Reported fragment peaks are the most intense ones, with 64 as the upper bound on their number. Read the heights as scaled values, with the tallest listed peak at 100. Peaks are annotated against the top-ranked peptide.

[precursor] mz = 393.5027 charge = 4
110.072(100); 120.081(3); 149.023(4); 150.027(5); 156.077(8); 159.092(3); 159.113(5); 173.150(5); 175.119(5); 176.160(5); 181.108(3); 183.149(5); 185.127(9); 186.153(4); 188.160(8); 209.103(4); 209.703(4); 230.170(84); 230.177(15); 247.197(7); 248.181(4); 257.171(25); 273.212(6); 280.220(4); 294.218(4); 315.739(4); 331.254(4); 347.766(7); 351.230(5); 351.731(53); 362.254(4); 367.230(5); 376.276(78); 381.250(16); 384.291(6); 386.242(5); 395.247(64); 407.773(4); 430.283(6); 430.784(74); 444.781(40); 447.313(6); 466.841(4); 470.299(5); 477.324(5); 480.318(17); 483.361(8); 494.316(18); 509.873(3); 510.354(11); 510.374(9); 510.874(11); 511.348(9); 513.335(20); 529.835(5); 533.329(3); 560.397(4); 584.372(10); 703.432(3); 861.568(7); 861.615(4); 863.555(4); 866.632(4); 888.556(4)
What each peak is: {"376.276": "y_1 +K[TMT6plex]", "513.335": "y_2 +H", "257.171": "y_2++", "584.372": "y_3 +A", "294.218": "b_1++ +[TMT6plex]-K[TMT6plex]", "351.731": "b_2++ +D", "395.247": "b_3++ +S", "888.556": "b_4 +V", "444.781": "b_4++", "494.316": "b_5++ +V", "529.835": "b_6++ +A", "386.242": "b_3-H2O++", "181.108": "internal AH-CO", "209.103": "internal AH", "110.072": "imm(H)", "230.170": "tag ion"}
ID: [TMT6plex]-K[TMT6plex]DSVVAHK[TMT6plex]
Chance of being right: 99%
Cleavages seen: 7 of 7 | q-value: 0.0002 | From protein: E3 ubiquitin-protein ligase ZFP91 (ZFP91, Q96JP5) | Protein's organism: Homo sapiens | Measured neutral mass: 1569.982 Da

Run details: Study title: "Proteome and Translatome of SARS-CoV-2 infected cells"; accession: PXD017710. The origin of the sample is Homo sapiens. Recorded for this sample: run type: fraction series; material: cells; fraction: 7. The digest was prepared with trypsin. Instrument = Q Exactive HF; fragmentation = HCD.